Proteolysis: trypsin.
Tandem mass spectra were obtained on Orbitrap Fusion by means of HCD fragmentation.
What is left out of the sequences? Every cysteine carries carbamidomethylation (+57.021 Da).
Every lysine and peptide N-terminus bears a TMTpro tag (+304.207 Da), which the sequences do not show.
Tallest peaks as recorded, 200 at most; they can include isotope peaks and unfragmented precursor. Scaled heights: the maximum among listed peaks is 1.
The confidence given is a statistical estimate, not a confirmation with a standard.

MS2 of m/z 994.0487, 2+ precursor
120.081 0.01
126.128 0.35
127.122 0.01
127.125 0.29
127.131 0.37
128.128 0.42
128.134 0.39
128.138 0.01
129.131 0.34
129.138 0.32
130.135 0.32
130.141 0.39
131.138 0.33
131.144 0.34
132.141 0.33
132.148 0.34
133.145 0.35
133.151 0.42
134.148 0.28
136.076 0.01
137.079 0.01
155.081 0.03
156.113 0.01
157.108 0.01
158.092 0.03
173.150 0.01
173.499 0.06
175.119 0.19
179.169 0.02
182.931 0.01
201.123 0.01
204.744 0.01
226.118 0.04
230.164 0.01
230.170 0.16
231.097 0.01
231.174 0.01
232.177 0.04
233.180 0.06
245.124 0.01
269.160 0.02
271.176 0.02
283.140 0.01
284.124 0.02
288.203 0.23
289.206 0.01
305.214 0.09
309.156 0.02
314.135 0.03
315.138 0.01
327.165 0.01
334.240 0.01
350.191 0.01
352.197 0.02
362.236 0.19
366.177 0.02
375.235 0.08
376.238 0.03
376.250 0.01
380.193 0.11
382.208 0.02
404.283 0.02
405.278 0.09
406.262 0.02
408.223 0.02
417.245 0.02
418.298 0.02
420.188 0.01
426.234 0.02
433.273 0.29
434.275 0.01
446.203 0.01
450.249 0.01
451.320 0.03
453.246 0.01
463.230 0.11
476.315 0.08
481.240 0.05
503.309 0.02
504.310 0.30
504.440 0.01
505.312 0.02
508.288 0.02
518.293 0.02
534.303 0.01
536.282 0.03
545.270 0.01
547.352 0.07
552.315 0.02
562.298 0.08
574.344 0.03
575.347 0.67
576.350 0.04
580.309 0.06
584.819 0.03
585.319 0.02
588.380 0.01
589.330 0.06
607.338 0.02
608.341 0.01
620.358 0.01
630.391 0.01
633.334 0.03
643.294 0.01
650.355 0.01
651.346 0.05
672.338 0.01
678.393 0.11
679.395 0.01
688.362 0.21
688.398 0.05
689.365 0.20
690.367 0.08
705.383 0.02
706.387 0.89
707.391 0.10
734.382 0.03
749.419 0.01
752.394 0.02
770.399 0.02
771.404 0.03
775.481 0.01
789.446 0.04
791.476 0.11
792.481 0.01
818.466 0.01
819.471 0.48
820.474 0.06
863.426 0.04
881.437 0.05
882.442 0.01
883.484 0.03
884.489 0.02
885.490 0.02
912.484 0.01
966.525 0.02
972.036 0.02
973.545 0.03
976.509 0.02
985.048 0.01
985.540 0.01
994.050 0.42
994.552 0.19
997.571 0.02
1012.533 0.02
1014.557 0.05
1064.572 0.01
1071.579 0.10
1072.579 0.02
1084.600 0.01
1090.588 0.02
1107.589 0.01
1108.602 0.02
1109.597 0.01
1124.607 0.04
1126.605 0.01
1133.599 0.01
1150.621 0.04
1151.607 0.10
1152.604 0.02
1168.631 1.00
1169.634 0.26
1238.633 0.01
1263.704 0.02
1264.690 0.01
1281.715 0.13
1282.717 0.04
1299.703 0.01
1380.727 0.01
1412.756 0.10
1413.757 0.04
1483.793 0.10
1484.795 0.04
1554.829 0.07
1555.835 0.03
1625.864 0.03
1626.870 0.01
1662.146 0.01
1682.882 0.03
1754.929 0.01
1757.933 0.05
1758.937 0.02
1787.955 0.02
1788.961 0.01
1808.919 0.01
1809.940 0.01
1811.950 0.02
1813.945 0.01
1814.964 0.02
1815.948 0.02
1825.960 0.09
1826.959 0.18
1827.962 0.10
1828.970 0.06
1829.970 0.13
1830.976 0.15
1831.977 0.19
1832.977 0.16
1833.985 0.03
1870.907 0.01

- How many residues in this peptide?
  It contains 17 residues.

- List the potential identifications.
    GAAAMIPGPQTVATEIR (99%)

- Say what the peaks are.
  126.128,reporter ion
127.122,reporter ion
127.125,reporter ion
127.131,reporter ion
128.128,reporter ion
128.134,reporter ion
128.138,reporter ion
129.131,reporter ion
129.138,reporter ion
130.135,reporter ion
130.141,reporter ion
131.138,reporter ion
131.144,reporter ion
132.141,reporter ion
132.148,reporter ion
133.145,reporter ion
133.151,reporter ion
134.148,reporter ion
155.081,int(PG)
157.108,y1-H2O+
158.092,y1-NH3+
175.119,y1+
201.123,int(TV)
226.118,int(PQ)
231.097,int(TE)
271.176,y2-NH3+
283.140,int(GPQ)
288.203,y2+
289.206,y2+ M+1
305.214,whole tag
309.156,int(PQT-H2O)
327.165,int(PQT)
334.240,a1+
362.236,b1+
380.193,int(PGPQ)
405.278,a2+
417.245,y3+
426.234,int(PQTV)
433.273,b2+
434.275,b2+ M+1
450.249,y8-H2O++
476.315,a3+
481.240,int(PGPQT)
504.310,b3+
505.312,b3+ M+1
518.293,y4+
547.352,a4+
575.347,b4+
576.350,b4+ M+1
580.309,int(PGPQTV)
584.819,y11++
585.319,y11++ M+1
589.330,y5+
678.393,a5+
679.395,a5+ M+1
688.398,y6+
706.387,b5+
707.391,b5+ M+1
789.446,y7+
791.476,a6+
792.481,a6+ M+1
819.471,b6+
820.474,b6+ M+1
973.545,b8+
985.048,p-H2O++
994.050,p++
994.552,p++ M+1
1014.557,y9+
1071.579,y10+
1072.579,y10+ M+1
1150.621,y11-H2O+
1151.607,y11-NH3+
1152.604,y11-NH3+ M+1
1168.631,y11+
1169.634,y11+ M+1
1263.704,y12-H2O+
1264.690,y12-NH3+
1281.715,y12+
1282.717,y12+ M+1
1299.703,b11+
1412.756,y13+
1413.757,y13+ M+1
1483.793,y14+
1484.795,y14+ M+1
1554.829,y15+
1555.835,y15+ M+1
1625.864,y16+
1626.870,y16+ M+1
1682.882,b15-NH3+

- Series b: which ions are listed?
  b1, b2, b3, b4, b5, b6, b8 and b11.

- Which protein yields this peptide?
  Band 4.1-like protein 1 (Epb41l1, Q9WTP0), residues 763 to 779.

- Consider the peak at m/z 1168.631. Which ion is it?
  Ion: y11+. m/z: 1168.631. Corresponds to the last 11 residues (PGPQTVATEIR), charge 1+.

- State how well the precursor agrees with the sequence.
  The deviation from the calculated m/z of 994.0519 is -3.2 ppm.